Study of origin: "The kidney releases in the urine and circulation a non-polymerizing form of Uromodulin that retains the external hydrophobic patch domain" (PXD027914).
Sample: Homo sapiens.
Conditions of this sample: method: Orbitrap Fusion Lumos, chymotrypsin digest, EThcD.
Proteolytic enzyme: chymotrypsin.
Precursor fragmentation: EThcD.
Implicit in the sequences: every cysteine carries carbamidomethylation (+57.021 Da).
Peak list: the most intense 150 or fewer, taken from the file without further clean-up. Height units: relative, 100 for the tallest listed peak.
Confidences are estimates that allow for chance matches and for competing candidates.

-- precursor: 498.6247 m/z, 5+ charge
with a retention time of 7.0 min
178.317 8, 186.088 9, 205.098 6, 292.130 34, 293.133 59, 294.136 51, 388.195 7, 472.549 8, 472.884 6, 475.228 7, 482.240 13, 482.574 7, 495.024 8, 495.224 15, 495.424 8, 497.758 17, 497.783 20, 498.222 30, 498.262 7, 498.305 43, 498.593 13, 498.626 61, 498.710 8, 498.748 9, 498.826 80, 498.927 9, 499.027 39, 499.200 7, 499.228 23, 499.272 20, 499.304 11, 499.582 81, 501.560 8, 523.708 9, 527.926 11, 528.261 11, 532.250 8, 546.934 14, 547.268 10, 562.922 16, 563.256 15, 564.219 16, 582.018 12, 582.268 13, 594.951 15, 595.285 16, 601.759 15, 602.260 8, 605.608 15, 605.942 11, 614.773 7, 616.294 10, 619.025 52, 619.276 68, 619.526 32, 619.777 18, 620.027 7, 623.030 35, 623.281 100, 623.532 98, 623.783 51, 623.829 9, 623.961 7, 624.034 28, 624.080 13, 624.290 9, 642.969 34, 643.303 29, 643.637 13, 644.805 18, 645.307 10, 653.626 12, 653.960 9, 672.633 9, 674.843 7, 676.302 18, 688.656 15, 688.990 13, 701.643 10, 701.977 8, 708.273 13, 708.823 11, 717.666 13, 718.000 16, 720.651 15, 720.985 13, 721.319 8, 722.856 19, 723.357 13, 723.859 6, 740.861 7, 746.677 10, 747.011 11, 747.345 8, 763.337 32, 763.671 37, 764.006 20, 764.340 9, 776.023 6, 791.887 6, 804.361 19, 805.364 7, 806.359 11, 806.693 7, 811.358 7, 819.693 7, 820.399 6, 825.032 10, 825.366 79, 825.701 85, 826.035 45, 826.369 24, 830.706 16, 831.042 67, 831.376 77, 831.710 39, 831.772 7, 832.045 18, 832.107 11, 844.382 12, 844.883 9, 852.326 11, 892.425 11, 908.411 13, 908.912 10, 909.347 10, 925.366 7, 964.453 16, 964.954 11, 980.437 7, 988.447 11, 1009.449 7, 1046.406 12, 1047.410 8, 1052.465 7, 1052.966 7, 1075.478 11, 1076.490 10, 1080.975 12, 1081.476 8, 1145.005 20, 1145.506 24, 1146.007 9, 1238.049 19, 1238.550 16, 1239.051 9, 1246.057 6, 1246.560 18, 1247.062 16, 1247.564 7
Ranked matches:
#1 GQQGSGSGQSPSRGRHGSGSGHSSSY - 0.99
Elemental formula: C96H149N39O40
Calculated monoisotopic mass: 2488.0824 Da
Intensity explained: 46%
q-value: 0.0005
Species: Homo sapiens
Observed mass: 2488.087 Da
Peak identities:
186.088 b2
388.195 c4
472.549 z14(3+)
472.884 z14(3+) isotope
475.228 c5
482.240 c15(3+)
482.574 c15(3+) isotope
495.024 p-18(5+)
495.224 p-17(5+)
495.424 p-17(5+) isotope
498.626 p(5+)
498.826 p(5+) isotope
499.027 p(5+) 2nd isotope
499.228 p(5+) 3rd isotope
501.560 z15(3+)
523.708 z11(2+)
527.926 c16(3+)
528.261 c16(3+) isotope
532.250 c6
546.934 c17(3+)
547.268 c17(3+) isotope
562.922 z17(3+)
563.256 z17(3+) isotope
564.219 z5
594.951 c19(3+)
595.285 c19(3+) isotope
601.759 z12(2+)
602.260 z12(2+) isotope
605.608 z18(3+)
605.942 z18(3+) isotope
623.030 p(4+)
623.281 p(4+) isotope
623.532 p(4+) 2nd isotope
623.783 p(4+) 3rd isotope
642.969 c21(3+)
643.303 c21(3+) isotope
643.637 c21(3+) 2nd isotope
644.805 c14(2+)
645.307 c14(2+) isotope
653.626 z20(3+)
653.960 z20(3+) isotope
672.633 z21(3+)
676.302 c8
688.656 c22(3+)
688.990 c22(3+) isotope
701.643 z22(3+)
701.977 z22(3+) isotope
708.273 z7
717.666 c23(3+)
718.000 c23(3+) isotope
720.651 z23(3+)
720.985 z23(3+) isotope
721.319 z23(3+) 2nd isotope
722.856 c15(2+)
723.357 c15(2+) isotope
723.859 c15(2+) 2nd isotope
746.677 c24(3+)
747.011 c24(3+) isotope
747.345 c24(3+) 2nd isotope
763.337 z24(3+)
763.671 z24(3+) isotope
764.006 z24(3+) 2nd isotope
764.340 z24(3+) 3rd isotope
804.361 c9
805.364 c9 isotope
852.326 z9
909.347 z10
925.366 y10
988.447 c11
1046.406 z11
1047.410 z11+1
1075.478 c12
1076.490 c12 isotope